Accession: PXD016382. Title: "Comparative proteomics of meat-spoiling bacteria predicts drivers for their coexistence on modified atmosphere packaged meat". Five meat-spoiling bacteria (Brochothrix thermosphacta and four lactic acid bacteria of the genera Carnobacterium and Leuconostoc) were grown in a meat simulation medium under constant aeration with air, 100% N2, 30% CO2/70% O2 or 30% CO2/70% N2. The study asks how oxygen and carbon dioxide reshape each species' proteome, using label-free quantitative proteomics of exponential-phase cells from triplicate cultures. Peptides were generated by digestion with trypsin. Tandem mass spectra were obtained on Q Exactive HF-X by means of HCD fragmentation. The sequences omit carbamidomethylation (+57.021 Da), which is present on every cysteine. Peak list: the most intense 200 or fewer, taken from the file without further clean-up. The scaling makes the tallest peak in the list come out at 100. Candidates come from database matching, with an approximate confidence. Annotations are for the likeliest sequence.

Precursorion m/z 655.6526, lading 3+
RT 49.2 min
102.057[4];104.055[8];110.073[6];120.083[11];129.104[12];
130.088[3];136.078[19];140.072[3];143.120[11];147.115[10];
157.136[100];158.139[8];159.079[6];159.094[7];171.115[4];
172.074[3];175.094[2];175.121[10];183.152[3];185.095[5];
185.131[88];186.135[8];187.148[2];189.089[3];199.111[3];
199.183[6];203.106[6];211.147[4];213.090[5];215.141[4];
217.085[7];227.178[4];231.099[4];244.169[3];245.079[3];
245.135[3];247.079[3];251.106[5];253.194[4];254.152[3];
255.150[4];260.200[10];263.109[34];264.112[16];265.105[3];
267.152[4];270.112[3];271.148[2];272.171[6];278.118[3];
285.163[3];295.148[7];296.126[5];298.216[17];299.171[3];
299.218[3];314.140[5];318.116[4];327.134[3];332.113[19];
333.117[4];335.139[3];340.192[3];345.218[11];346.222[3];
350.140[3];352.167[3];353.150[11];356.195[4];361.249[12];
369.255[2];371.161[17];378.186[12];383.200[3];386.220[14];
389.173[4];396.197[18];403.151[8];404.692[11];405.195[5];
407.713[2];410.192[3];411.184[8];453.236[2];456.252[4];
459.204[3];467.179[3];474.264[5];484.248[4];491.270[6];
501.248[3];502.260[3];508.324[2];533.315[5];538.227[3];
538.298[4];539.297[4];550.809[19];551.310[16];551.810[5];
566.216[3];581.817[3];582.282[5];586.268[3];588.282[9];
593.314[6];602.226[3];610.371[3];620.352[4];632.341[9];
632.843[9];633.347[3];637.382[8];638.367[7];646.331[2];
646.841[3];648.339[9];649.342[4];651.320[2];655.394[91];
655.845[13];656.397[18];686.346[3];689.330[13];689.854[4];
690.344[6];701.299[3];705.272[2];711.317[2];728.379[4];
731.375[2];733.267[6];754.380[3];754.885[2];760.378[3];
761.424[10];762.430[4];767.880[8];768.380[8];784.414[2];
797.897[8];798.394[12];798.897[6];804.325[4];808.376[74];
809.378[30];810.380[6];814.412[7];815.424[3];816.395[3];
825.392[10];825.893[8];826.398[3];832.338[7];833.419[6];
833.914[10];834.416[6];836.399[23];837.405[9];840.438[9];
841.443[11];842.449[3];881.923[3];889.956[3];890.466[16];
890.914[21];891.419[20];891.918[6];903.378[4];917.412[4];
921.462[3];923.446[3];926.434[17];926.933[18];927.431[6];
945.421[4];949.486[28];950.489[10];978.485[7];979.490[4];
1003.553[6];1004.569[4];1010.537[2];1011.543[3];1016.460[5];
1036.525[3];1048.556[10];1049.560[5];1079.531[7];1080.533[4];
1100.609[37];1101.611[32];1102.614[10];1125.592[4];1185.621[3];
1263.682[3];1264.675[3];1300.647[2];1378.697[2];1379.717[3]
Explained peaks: 104.055 [immonium M] | 110.073 [immonium H] | 120.083 [immonium F] | 136.078 [immonium Y] | 157.136 [a2] | 158.139 [a2 iso1] | 175.121 [y1] | 185.131 [b2] | 186.135 [b2 iso1] | 255.150 [y2-NH3] | 318.116 [int. AMD] | 327.134 [int. DNP] | 350.140 [int. DYA] | 352.167 [int. DHV] | 386.220 [y3] | 410.192 [y7-NH3 2+] | 459.204 [b8 2+] | 501.248 [y4] | 588.282 [y5] | 593.314 [y10 2+] | 686.346 [y12 2+] | 689.330 [y6] | 767.880 [y13 2+] | 768.380 [y13 2+ iso1] | 816.395 [y14-H2O 2+] | 825.392 [y14 2+] | 825.893 [y14 2+ iso1] | 826.398 [y14 2+ iso2] | 836.399 [y7] | 837.405 [y7 iso1] | 890.914 [y15 2+] | 891.419 [y15 2+ iso1] | 891.918 [y15 2+ iso2] | 926.434 [y16 2+] | 926.933 [y16 2+ iso1] | 927.431 [y16 2+ iso2] | 949.486 [y8] | 950.489 [y8 iso1] | 1016.460 [b9] | 1048.556 [y9] | 1049.560 [y9 iso1] | 1185.621 [y10] | 1300.647 [y11]
Leading candidate: IAMDYADHVIFTSDNPR - 99%
Calculated mass: 1963.9098 Da | Matched intensity: 33% | Taxon: Carnobacterium maltaromaticum
Likely interfering peptide: ETTGLPEEFMR, charge 2, m/z 655.32; its peaks: 231.099 [b2] | 389.173 [b4] | 453.236 [y3] | 502.260 [b5] | 582.282 [y4] | 808.376 [y6] | 921.462 [y7] | 978.485 [y8] | 1079.531 [y9]